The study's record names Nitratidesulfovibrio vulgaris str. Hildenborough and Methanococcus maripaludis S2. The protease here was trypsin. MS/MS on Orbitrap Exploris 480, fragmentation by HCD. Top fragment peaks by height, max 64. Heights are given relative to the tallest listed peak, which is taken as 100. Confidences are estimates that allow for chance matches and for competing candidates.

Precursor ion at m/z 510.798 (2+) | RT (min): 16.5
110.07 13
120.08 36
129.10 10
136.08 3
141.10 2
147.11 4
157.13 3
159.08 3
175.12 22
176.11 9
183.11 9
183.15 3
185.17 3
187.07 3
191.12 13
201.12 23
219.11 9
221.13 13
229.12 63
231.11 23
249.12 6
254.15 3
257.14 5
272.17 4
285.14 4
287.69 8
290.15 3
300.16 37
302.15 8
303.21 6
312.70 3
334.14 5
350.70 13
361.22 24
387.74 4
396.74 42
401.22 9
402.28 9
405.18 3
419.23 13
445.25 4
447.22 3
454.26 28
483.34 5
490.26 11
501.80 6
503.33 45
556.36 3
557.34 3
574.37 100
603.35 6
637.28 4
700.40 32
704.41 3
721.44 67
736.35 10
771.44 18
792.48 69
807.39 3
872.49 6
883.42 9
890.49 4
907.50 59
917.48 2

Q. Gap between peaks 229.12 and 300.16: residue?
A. The gap amounts to 71.04; the matching residue is alanine (A) at residue mass 71.04.

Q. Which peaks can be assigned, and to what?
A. {"120.08": "imm. F", "159.08": "DA-CO internal", "175.12": "y1+", "187.07": "DA internal", "191.12": "AF-CO internal", "201.12": "a2+", "219.11": "AF internal", "229.12": "b2+", "287.69": "y5++", "290.15": "AFA internal", "300.16": "b3+", "303.21": "y2+", "334.14": "DAF internal", "361.22": "y6++", "387.74": "y7-H2O++", "396.74": "y7++", "402.28": "y3+", "405.18": "DAFA internal", "445.25": "y8-H2O++", "447.22": "b4+", "454.26": "y8++", "501.80": "p-H2O++", "503.33": "y4+", "556.36": "y5-H2O+", "557.34": "y5-NH3+", "574.37": "y5+", "704.41": "y6-NH3+", "721.44": "y6+", "792.48": "y7+", "907.50": "y8+"}

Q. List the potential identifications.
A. LDAFATVKR
Probability: 0.99
Further peaks fit a co-eluting peptide: FTAPLASGQK (2+, m/z 510.28): y1+ 147.11, b2+ 249.12, y4+ 419.23, y5+ 490.26, y6+ 603.35, y7+ 700.40, y8+ 771.44, y9+ 872.49